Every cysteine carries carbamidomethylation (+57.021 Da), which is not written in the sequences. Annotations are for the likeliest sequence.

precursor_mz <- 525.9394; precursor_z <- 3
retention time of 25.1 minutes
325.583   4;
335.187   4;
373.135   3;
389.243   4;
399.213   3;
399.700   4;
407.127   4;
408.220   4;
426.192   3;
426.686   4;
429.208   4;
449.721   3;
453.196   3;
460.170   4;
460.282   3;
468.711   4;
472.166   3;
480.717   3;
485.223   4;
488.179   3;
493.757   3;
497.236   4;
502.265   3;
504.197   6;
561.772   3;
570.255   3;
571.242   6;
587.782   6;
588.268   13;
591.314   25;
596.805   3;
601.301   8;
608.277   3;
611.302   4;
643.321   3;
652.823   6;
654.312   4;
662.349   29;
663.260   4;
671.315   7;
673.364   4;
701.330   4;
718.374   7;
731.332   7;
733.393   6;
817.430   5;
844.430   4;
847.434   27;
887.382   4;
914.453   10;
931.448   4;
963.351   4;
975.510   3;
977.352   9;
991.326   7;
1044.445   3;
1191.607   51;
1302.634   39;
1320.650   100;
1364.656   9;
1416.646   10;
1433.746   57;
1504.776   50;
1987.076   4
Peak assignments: y3 389.24, y4 460.28, y14³⁺ 502.27, y11-NH3²⁺ 587.78, y5 591.31, y6 662.35, y7 733.39, y8 847.43, b9 914.45, y9 975.51, y11 1191.61, y12-H2O 1302.63, y12 1320.65, y13 1433.75, y14 1504.78
Likeliest peptide: AAIESEKNAAMAELK
Confidence: 0.99
Competing matches: n/a
Modified residues: none
Formula: C66H114N18O24S
Calculated monoisotopic mass: 1574.7974 Da
Precursor error: -0.7 ppm
Explained intensity: 64%
From protein: ATP synthase subunit b (atpF, A5FL32)
Location: 113-127
Species: Flavobacterium johnsoniae
Observed mass: 1574.796 Da

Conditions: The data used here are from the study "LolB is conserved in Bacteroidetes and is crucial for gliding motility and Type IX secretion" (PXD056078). Sample source (organism): Flavobacterium johnsoniae. Protease for the digest: trypsin. Measured on timsTOF Pro.